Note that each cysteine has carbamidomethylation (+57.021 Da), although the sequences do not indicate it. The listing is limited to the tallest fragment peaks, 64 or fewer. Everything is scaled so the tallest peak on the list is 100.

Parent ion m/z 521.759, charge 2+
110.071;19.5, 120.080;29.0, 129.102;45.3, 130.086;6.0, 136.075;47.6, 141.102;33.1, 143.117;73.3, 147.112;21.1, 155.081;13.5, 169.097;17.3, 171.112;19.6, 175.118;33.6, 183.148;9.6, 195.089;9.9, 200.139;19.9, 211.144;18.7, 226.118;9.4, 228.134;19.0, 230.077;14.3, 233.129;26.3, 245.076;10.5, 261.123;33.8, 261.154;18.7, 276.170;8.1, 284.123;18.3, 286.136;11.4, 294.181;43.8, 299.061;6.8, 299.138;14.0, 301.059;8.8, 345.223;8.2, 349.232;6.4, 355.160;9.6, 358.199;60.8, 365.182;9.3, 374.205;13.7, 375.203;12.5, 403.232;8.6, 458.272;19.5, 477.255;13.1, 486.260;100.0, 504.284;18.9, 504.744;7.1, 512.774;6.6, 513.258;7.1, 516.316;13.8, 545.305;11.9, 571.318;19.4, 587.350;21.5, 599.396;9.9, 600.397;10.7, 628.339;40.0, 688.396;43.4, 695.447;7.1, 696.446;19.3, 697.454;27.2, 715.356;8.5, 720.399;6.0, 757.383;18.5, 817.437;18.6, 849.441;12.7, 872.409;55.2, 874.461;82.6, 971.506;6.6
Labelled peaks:
ion	m/z
y1 +R	175.118
y3 +GL	345.223
y5 +PE	571.318
y6 +G	628.339
y7 +E	757.383
y8 +D	872.409
b2 +GI	171.112
b3 +D	286.136
a2	143.117
EGP internal	284.123
Likeliest peptide: GIDEGPEGLR
Confidence: secure
PTMs: none | Elemental formula: C43H71N13O17 | Explained intensity: 21% | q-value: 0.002

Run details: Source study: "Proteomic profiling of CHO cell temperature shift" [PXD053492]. Species: Cricetulus griseus. Sample conditions: strain: CHO-K1 (monoclonal antibody producing); material: cells; medium: SFM-II; treatment: 37 °C (no shift). Digest: trypsin. MS/MS on Orbitrap Eclipse, fragmentation by HCD.